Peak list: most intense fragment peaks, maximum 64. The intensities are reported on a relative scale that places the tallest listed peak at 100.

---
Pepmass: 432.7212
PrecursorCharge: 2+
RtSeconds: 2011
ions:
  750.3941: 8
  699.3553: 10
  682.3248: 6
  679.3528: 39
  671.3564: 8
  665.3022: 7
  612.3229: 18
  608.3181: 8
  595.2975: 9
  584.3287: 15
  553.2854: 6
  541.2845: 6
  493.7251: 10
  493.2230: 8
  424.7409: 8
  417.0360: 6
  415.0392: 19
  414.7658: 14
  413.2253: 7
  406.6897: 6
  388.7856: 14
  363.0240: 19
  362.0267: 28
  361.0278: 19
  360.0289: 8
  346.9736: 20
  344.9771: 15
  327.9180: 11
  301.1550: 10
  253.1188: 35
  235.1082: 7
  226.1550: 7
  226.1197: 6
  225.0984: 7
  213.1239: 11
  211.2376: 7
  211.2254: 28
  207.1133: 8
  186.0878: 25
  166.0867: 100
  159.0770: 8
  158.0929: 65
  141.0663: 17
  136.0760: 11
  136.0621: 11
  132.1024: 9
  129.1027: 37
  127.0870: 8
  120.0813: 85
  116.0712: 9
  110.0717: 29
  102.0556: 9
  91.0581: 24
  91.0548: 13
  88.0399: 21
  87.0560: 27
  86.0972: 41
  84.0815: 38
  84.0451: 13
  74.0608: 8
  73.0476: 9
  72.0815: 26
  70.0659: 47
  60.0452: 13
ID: NAARAGASF, 0.99
Modifications: none | Formula: C36H57N13O12 | Theoretical neutral mass: 863.4250 Da | Precursor error: +3.3 ppm | Bonds covered: 7 of 8 | Protein: Melanoma-associated antigen D4 (MAGED4, Q96JG8) | Residues: 726-734 | Organism: Homo sapiens | Residues whose order the peaks leave open: A5-G6
Ion assignments: imm S = 60.05 | a1 = 87.06 | imm F = 120.08 | a2 = 158.09 | y1 = 166.09 | b2 = 186.09 | y2-H2O = 235.11 | y2 = 253.12 | b4 = 413.23 | b6 = 541.28 | a7 = 584.33 | b7-NH3 = 595.30 | y6 = 608.32 | b7 = 612.32 | a8 = 671.36 | y7 = 679.35 | b8-NH3 = 682.32 | b8 = 699.36 | y8 = 750.39

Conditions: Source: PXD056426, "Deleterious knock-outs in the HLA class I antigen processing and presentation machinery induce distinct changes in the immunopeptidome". The origin of the sample is Homo sapiens. Protease treatment was omitted before the peptides were measured. The instrument was Q Exactive HF, and the fragmentation method was HCD.